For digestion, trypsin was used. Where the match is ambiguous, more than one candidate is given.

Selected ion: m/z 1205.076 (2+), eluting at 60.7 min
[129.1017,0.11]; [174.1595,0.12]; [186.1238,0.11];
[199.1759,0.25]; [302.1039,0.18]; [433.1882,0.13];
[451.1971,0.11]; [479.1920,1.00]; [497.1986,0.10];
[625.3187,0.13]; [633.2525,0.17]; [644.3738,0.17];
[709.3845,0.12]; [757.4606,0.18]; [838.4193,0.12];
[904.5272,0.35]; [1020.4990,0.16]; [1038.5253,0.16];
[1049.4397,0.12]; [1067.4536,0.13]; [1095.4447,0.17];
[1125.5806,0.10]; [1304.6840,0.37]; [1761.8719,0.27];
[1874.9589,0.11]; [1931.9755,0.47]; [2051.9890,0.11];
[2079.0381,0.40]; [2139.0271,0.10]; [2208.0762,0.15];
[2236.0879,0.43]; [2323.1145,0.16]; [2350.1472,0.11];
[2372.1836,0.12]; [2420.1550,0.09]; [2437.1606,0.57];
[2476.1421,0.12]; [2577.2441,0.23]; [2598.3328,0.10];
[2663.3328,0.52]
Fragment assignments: 1761.8719 y16, 1874.9589 y17 +I, 1931.9755 y18 +G, 2079.0381 y19 +F, 129.1017 y1-H2O, 644.3738 y6-NH3
Ranking:
  NDTFGIEEGLM[Oxidation]TTVHSITATQK 0.60